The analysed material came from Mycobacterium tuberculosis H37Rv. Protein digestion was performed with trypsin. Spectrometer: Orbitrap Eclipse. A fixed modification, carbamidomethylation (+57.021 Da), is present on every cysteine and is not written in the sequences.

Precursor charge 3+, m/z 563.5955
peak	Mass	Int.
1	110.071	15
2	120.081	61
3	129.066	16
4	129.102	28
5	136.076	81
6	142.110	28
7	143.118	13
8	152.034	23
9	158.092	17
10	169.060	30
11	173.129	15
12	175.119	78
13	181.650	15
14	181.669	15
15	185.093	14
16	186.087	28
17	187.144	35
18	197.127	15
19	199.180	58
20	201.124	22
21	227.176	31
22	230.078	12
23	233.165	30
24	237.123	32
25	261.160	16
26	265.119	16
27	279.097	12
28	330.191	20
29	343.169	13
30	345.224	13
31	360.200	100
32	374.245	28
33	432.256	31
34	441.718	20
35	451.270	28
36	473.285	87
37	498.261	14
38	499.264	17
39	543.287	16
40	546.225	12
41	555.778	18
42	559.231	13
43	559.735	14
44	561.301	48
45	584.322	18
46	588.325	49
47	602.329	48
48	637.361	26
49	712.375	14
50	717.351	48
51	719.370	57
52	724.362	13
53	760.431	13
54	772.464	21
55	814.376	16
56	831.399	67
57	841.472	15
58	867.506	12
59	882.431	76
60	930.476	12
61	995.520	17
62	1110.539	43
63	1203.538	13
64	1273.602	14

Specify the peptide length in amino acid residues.
Number of residues: 13.

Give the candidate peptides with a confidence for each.
GQETYDIYMHYLR
Confidence: 99%

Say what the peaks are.
immonium H = 110.071, immonium Y = 136.076, a2 = 158.092, b2-NH3 = 169.060, y1 = 175.119, b2 = 186.087, y6²⁺ = 441.718, y3 = 451.270, y7²⁺ = 498.261, y8²⁺ = 555.778, y4 = 588.325, y5 = 719.370, y6 = 882.431, y7 = 995.520, y8 = 1110.539, y9 = 1273.602
Another precursor seems to contribute: IIFLGSEVNDEIANR (3+), giving b2 = 227.176, y3 = 360.200, b3 = 374.245, y4 = 473.285, y5 = 602.329, y6 = 717.351, y7 = 831.399